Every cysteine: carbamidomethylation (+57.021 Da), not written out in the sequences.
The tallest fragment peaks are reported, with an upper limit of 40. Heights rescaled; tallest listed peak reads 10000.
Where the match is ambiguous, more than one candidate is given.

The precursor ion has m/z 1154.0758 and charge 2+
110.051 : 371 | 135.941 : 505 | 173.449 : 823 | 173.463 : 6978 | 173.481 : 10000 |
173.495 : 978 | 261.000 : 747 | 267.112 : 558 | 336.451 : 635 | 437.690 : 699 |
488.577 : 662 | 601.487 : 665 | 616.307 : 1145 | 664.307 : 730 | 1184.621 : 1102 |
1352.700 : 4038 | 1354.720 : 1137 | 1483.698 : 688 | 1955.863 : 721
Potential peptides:
  MYGAQIYQPAPVTGLTPTADGR | uncertain
Matched peaks: 267.112 is a2, 616.307 is y6, 664.307 is b6, 1184.621 is y12, 1352.700 is y14

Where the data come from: Biological source: Labeo rohita. The proteins were cleaved with trypsin. These are HCD spectra acquired on Orbitrap Fusion.